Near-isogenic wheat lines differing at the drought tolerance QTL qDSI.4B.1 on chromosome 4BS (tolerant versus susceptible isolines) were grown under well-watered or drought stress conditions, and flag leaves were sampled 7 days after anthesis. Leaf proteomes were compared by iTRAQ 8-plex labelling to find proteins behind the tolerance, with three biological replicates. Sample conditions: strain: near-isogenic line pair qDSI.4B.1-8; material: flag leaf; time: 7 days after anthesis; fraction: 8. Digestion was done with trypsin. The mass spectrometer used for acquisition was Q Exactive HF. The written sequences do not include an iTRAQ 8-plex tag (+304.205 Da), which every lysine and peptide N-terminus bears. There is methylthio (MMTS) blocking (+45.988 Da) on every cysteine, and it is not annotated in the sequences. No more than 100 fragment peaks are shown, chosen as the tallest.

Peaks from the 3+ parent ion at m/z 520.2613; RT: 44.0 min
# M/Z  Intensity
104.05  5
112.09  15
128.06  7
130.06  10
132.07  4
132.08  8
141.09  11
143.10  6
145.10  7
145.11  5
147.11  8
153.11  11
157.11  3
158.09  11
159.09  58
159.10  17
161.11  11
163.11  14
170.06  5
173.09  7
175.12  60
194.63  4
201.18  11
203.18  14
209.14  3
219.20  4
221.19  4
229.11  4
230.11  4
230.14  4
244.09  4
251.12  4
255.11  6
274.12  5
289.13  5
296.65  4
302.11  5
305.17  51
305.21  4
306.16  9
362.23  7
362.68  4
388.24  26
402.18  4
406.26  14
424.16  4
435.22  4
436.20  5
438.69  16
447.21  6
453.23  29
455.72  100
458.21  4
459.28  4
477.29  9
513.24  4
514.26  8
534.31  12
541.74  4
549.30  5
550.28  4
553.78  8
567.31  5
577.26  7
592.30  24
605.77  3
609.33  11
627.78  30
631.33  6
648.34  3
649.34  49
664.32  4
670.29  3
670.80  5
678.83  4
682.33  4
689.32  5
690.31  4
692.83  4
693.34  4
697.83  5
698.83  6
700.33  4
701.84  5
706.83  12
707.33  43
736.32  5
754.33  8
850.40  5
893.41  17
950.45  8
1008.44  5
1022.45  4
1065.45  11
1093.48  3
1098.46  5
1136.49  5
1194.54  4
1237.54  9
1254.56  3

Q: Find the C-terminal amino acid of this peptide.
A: Arginine, written R.

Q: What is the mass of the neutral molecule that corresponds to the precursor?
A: 1557.762 Da. Working: subtract the proton mass 1.00728 from the m/z, then multiply by 3.

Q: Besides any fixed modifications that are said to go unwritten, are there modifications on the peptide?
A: No modification to report.

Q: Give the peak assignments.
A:
175.12 → y1
306.16 → y2
453.23 → y3
609.33 → y4
305.17 → y4++
362.68 → y5++
455.72 → y6++
513.24 → y7++
541.74 → y8++
577.26 → y9++
406.26 → b1
477.29 → b2
534.31 → b3
649.34 → b4
950.45 → b6
553.78 → b7++
692.83 → b9++
157.11 → y1-H2O
158.09 → y1-NH3
289.13 → y2-NH3
435.22 → y3-H2O
436.20 → y3-NH3
592.30 → y4-NH3
296.65 → y4-NH3++
707.33 → y5-NH3
893.41 → y6-NH3
447.21 → y6-NH3++
1008.44 → y7-NH3
1065.45 → y8-NH3
1136.49 → y9-NH3
459.28 → b2-H2O
631.33 → b4-H2O
514.26 → parent-H2O+++
244.09 → internal AGD
274.12 → internal DW-CO
302.11 → internal DW
458.21 → internal WDR
104.05 → immonium M
112.09 → immonium R-NH3
159.09 → immonium W
693.34 → b9++ 13C

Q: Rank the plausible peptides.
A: TAGDWDRFMR, probability 0.99

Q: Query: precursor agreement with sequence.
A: Using the theoretical m/z of 520.2628, one obtains an error of -2.8 ppm.